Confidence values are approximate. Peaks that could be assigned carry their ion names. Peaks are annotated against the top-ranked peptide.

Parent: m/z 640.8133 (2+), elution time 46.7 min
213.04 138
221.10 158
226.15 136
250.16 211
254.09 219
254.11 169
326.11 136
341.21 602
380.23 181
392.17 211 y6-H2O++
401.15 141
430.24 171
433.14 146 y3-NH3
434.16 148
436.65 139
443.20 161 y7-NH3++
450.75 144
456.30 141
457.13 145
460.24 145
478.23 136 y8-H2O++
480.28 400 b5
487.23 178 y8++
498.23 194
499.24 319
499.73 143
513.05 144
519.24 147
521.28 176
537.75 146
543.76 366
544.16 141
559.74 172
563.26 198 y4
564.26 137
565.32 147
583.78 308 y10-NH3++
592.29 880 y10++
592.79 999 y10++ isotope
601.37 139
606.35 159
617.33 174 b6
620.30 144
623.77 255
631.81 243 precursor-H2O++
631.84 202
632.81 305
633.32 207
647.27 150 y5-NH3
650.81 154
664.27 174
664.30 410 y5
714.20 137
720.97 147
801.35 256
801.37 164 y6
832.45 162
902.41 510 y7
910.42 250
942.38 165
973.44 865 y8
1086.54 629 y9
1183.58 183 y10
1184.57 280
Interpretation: PPLATHTIC[+57.0215]DR (confident)
PTMs: carbamidomethylation on C9; Precursor error: -17.4 ppm; Backbone bonds with an ion: 7 of 10; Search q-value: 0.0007; Observed mass: 1279.612 Da; Cleavage: one end was not made by the enzyme; Stretches of unproven order: I8-R11

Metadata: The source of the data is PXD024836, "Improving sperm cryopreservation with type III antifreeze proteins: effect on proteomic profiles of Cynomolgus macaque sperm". Recorded for this sample: organism: Macaca fascicularis; material: sperm. The proteins underwent trypsin digestion. The instrument was timsTOF Pro.